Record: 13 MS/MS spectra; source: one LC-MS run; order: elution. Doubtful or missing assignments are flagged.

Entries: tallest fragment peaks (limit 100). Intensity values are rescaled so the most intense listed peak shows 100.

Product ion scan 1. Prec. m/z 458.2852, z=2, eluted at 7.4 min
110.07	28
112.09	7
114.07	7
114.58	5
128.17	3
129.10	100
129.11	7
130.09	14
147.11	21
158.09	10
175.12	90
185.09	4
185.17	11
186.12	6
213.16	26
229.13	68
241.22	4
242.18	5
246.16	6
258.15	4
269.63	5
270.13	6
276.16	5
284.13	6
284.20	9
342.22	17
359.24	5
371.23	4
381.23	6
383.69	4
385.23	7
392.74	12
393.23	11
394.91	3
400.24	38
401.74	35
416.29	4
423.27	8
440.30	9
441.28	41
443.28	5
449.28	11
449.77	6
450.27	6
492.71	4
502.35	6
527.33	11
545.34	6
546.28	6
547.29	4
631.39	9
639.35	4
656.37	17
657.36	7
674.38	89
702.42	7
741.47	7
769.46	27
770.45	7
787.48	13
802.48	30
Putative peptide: LKERLEK
How sure: 90%
Protein: Fumarate hydratase class I (Amuc_2144, B2UPS4)
Peaks accounted for:
- y1-H2O, 129.10
- y5, 674.38
- y6++, 401.74
- y6, 802.48
- b6, 769.46
- y1, 147.11
- y5-H2O, 656.37
- y1-NH3, 130.09
- y6-H2O++, 392.74
- y6-NH3++, 393.23
- parent-H2O++, 449.28
- b4, 527.33
- b6++, 385.23
- a6, 741.47
- imm R, 129.11
- imm R-NH3, 112.09
- y5-NH3, 657.36
- y4, 545.34
- parent-NH3++ 13C, 450.27
- parent-NH3++, 449.77
- b2, 242.18
- y2, 276.16
- b3, 371.23
- y2-H2O, 258.15

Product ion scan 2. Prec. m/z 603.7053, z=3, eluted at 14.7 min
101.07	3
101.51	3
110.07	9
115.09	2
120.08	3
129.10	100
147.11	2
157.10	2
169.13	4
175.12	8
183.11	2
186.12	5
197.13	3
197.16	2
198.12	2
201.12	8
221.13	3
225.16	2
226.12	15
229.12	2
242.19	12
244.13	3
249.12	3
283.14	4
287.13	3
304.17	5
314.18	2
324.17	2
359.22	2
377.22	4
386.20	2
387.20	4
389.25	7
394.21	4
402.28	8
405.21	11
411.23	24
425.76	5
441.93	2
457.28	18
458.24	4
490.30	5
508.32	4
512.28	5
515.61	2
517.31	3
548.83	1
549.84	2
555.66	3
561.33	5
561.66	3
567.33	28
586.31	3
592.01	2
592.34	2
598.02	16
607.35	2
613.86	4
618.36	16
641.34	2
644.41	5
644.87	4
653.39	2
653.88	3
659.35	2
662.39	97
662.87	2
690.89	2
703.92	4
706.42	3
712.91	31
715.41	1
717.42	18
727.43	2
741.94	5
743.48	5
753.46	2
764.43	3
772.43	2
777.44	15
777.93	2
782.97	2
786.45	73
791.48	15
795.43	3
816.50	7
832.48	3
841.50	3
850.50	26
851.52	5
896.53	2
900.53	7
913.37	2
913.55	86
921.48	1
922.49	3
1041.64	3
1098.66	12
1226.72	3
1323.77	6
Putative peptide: not identified

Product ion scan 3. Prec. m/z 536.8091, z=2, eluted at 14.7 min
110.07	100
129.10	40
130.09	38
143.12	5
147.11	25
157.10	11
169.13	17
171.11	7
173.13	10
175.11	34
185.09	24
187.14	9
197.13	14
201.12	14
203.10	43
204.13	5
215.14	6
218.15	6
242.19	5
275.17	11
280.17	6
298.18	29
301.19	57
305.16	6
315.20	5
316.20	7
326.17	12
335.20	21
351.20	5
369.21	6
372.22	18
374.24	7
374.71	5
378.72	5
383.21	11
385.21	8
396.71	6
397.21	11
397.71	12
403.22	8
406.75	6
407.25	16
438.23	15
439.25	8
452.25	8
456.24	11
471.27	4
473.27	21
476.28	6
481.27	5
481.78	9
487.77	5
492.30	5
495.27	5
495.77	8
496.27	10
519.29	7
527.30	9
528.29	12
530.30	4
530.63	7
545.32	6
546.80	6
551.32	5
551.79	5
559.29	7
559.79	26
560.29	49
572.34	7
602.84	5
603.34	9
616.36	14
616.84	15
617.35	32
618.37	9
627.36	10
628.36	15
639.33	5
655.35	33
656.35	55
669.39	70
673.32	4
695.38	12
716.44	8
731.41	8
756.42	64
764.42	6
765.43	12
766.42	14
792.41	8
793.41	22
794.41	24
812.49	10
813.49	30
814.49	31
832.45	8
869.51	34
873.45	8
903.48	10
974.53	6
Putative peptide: no peptide assigned
Some peaks fit a peptide that may have been co-isolated: REALGQHPVEIVGAK, 3+, precursor 535.30. Ions: y1 147.11, y2 218.15, y3 275.17, y4 374.24, y6 616.36, b6 655.35, b7 792.41, y8 812.49

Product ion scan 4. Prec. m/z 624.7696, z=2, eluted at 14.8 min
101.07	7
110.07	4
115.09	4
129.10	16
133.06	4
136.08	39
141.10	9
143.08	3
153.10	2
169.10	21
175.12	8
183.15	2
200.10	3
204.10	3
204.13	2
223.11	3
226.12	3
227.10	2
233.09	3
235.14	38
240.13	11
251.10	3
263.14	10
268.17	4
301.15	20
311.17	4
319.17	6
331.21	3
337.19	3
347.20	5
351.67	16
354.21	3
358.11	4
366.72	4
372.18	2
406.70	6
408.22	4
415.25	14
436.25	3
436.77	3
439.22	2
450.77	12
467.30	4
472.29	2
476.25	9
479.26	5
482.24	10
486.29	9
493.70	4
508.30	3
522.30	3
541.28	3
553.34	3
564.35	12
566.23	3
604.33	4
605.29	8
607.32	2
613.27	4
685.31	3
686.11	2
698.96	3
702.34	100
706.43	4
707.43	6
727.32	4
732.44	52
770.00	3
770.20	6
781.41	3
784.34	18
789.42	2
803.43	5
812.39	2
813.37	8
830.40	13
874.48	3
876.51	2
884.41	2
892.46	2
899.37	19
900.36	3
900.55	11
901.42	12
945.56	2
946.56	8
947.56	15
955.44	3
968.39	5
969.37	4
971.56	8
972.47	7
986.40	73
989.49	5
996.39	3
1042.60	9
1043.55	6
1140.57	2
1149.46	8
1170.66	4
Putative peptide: not identified
Some peaks fit a peptide that may have been co-isolated: KPQPIPAPAAAQPEETAR, 3+, precursor 624.67. Ions: y1 175.12, y3 347.20, b3 354.21, y4 476.25, b5 564.35, y5 605.29, y6 702.34, b7 732.44, y7 830.40, b10 971.56, b11 1042.60, y11 1140.57, b12 1170.66

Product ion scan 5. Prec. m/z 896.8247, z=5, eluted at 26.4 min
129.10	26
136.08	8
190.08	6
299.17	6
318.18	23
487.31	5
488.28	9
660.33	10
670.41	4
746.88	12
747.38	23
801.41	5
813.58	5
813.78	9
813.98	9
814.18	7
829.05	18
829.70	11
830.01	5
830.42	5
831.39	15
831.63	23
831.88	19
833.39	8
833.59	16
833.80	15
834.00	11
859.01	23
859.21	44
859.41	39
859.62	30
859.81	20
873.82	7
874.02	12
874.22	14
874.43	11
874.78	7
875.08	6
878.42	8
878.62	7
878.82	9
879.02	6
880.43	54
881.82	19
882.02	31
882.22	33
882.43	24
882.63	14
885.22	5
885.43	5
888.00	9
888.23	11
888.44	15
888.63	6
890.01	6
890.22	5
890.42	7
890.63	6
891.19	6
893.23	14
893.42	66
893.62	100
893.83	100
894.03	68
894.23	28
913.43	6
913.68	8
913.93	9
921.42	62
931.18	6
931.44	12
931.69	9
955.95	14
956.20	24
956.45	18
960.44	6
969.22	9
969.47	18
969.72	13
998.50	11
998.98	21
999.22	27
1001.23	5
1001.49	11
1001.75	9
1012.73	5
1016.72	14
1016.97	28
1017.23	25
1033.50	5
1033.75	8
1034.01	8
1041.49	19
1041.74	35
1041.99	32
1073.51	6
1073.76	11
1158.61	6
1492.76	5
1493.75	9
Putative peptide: none found

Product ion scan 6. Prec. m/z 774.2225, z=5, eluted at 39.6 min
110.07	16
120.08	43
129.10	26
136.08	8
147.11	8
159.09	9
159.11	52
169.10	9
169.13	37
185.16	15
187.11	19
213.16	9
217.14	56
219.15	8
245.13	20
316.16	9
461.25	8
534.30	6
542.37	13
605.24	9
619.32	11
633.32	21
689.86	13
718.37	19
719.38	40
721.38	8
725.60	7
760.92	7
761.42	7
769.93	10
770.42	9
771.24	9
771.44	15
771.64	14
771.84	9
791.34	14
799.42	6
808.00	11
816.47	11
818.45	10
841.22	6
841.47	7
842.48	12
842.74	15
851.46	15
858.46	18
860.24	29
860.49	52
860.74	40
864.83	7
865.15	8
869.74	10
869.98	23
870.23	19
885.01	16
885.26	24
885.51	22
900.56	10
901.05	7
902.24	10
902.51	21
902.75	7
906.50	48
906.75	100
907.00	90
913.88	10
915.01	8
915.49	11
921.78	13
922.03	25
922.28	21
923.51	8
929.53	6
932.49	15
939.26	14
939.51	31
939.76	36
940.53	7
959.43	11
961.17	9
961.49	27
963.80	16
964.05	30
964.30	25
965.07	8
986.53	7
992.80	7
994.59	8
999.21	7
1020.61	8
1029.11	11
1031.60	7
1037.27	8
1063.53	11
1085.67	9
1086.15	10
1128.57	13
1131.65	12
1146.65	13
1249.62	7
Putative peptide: LMFDEDGNKILDELQIRPKPGGAVVTTLNLKWQK
How sure: 60%
Peaks accounted for:
- a2, 217.14
- imm F, 120.08
- y1-H2O, 129.10
- b2, 245.13
- y9, 1131.65
- y6, 816.47
- imm W, 159.09
- y1, 147.11
- y3, 461.25

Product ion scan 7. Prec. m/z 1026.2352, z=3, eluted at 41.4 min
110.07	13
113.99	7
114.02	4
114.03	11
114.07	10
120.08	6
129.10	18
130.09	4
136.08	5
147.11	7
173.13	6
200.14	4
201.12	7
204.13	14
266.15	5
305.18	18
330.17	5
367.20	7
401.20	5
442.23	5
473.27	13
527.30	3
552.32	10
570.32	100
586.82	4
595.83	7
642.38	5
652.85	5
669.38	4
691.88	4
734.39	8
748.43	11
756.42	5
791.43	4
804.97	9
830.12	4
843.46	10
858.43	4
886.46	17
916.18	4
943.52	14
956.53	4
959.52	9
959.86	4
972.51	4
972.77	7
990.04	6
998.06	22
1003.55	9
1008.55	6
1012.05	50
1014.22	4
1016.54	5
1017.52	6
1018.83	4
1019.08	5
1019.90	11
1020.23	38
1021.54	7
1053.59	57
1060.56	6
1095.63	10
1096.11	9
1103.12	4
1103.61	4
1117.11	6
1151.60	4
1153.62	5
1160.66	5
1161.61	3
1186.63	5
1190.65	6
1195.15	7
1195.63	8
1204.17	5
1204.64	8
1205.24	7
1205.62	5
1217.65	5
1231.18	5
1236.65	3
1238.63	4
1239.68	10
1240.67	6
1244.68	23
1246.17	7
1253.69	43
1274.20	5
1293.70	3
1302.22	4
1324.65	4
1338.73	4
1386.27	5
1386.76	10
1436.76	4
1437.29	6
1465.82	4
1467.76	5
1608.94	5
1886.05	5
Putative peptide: none found

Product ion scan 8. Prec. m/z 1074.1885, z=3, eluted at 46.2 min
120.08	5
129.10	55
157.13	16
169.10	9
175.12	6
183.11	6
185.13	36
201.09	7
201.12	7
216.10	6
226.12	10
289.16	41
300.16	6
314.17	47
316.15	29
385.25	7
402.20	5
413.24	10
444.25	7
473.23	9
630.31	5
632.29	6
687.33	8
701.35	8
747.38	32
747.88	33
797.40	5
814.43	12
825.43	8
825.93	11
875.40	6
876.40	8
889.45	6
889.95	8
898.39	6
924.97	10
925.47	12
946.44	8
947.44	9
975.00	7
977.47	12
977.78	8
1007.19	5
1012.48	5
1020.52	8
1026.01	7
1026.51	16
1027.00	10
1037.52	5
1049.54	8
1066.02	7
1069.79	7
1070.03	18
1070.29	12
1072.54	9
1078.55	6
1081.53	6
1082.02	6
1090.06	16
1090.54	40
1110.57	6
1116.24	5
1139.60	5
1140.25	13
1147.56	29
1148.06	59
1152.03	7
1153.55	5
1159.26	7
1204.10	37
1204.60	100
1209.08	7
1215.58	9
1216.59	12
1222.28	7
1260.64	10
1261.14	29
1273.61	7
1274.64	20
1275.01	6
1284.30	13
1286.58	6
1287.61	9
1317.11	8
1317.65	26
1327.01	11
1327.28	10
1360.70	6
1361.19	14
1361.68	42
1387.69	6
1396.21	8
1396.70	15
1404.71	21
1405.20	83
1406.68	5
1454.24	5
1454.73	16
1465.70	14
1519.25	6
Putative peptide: no confident match
Some peaks fit a peptide that may have been co-isolated: LAEVSSNIIDQCVAQGVPFGREYGGLLDNR, 3+, precursor 1074.21. Ions: y1 175.12, b2 185.13, y2 289.16, b3 314.17, b4 413.24, b7 701.35, b8 814.43, b12 1273.61, y12 1396.70

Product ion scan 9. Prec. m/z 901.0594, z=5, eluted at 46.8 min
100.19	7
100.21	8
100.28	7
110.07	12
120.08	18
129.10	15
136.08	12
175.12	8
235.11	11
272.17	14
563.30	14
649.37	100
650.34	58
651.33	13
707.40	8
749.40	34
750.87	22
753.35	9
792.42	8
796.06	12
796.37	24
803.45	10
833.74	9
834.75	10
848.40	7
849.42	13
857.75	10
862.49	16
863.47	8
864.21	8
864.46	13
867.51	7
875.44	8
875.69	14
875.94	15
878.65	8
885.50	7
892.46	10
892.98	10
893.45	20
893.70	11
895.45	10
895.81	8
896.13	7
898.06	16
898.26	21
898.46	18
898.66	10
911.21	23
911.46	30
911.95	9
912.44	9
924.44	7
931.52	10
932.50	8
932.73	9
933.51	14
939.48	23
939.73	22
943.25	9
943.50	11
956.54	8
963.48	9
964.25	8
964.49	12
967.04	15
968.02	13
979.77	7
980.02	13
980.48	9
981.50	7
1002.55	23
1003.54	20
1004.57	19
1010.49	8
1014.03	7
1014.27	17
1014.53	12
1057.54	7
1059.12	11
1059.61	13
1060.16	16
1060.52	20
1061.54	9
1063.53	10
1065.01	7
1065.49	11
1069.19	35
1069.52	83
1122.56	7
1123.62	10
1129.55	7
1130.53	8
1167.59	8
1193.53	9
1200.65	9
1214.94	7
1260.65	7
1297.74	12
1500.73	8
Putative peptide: none found

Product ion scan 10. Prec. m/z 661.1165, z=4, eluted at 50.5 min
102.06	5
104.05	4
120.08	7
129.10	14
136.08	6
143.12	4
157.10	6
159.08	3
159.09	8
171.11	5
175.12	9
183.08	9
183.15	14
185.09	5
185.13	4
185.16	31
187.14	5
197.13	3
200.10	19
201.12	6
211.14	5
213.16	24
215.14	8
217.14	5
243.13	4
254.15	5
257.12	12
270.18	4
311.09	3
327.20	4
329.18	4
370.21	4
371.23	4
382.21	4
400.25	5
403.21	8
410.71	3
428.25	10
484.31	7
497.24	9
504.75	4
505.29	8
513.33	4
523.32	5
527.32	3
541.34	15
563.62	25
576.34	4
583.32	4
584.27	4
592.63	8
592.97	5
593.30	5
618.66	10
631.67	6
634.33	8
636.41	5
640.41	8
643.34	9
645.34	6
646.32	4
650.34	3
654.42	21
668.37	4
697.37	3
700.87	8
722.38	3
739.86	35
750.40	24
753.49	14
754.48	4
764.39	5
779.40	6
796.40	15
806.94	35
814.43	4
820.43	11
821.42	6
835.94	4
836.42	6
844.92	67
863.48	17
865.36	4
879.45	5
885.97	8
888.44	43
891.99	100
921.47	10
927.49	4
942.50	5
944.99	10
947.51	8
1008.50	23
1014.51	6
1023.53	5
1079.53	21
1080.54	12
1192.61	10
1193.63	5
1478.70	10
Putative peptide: unassigned

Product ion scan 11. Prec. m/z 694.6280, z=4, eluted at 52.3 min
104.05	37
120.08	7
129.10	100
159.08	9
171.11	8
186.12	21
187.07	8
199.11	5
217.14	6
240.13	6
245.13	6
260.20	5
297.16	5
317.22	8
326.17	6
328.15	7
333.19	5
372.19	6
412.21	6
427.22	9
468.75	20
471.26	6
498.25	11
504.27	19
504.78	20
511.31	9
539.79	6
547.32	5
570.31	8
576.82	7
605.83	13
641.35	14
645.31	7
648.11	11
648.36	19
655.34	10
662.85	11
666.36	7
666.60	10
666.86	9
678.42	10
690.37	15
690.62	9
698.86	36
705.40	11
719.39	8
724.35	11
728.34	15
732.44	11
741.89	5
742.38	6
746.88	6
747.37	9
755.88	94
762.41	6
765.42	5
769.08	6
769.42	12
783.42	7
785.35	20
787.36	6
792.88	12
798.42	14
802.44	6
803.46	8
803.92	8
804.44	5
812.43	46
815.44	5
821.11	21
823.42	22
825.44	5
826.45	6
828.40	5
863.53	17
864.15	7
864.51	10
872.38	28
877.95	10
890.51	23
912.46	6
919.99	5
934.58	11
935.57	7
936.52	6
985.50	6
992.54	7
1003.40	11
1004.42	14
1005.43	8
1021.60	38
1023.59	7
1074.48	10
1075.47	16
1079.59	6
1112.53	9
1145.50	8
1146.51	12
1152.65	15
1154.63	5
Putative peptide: not identified

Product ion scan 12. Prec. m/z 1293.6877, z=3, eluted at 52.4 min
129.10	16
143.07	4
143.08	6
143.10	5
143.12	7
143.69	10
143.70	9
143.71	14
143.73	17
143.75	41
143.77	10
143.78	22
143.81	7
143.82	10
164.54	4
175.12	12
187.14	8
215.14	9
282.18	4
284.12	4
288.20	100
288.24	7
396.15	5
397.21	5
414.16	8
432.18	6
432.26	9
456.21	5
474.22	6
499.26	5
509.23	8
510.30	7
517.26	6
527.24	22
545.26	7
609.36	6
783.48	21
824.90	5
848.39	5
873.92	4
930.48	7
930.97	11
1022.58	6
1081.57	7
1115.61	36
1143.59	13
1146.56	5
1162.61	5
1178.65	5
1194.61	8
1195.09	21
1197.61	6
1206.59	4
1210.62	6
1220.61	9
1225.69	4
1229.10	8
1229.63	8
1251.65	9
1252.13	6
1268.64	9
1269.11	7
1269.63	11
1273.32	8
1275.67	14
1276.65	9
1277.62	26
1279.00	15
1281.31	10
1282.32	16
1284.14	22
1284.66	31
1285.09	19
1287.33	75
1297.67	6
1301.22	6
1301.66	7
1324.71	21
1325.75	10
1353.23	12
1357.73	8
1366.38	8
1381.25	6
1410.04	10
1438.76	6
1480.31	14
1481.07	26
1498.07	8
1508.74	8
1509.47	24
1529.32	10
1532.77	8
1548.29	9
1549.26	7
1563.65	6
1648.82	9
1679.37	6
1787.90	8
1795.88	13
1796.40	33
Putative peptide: unidentified

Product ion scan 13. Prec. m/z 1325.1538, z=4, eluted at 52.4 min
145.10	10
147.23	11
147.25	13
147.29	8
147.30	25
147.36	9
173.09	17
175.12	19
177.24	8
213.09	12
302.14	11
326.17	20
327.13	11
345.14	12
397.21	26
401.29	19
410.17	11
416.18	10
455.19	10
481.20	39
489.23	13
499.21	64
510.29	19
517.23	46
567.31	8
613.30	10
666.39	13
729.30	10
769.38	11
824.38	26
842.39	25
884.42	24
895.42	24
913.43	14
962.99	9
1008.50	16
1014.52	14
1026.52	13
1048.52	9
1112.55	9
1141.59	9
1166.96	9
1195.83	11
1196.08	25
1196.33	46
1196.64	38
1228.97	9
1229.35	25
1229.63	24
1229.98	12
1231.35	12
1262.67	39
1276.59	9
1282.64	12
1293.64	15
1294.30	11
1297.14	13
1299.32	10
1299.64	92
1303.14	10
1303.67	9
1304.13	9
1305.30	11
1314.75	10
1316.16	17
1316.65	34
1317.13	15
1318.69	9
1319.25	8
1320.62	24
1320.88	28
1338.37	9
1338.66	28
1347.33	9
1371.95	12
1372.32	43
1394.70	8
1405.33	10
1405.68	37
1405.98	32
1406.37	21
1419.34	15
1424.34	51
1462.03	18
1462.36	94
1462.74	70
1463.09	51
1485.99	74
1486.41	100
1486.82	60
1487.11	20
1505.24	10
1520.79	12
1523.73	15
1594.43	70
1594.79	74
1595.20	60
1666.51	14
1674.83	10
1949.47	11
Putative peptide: unidentified

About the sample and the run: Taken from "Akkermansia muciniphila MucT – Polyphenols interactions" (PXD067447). Sample species: Akkermansia muciniphila ATCC BAA-835. Cell pellets lysed by sonication in Tris buffer, proteins reduced, alkylated and trypsin digested; peptides analysed by nanoLC-MS/MS on an nLC1000 with an Orbitrap Exploris 480. Conditions of this sample: strain: MucT (ATCC BAA-835); material: cells; medium: basal medium; treatment: vehicle control; time: 21 h. The enzyme used for digestion was trypsin. The measurements used Orbitrap Exploris 480 as the mass spectrometer and HCD for fragmentation.